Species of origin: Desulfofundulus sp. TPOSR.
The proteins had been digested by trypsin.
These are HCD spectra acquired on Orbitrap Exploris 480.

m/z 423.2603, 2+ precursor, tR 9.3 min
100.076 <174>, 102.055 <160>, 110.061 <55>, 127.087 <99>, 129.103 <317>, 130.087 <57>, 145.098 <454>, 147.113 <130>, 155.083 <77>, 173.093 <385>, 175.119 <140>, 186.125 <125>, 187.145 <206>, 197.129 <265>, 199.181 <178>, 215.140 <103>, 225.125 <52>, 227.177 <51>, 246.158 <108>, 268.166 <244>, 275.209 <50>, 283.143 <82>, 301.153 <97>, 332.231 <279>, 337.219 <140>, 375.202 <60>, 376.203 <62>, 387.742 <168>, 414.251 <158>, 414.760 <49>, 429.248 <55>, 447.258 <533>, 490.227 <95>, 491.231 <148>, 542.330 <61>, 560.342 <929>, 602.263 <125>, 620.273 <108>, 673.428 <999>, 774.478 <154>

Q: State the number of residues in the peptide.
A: Length: 8 residues.

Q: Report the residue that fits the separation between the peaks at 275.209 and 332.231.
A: Gap of 57.022 observed, consistent with residue mass 57.021 for glycine (G).

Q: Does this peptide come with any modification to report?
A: None.

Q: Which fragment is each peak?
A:
y1 +K: 147.11
y2 +K: 275.21
y3 +G: 332.23
y4 +D: 447.26
y5 +I: 560.34
y6 +L: 673.43
y6^2: 337.22
y7 +T: 774.48
y7^2: 387.74
b2 +AT: 173.09
y1-18: 129.10
y1-17: 130.09
y4-18: 429.25
y5-18: 542.33
b2-18: 155.08
b3-18: 268.17
a2: 145.10
precursor-18^2: 414.25
internal GK: 186.13
internal TL-28: 187.15
internal TL-18: 197.13
internal LI-28: 199.18
internal TL: 215.14
internal LI: 227.18
internal DGK: 301.15

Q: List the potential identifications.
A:
1. ATLIDGKK, 99%

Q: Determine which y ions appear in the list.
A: y1, y2, y3, y4, y5, y6 and y7.

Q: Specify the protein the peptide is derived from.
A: Bifunctional protein FolD (folD, A0A6N7IPW8, Desulfofundulus thermobenzoicus), residues 3 to 10; the same sequence is also encoded elsewhere (other genes: 1).

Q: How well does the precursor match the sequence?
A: Calc. m/z 423.2582, error +5.0 ppm.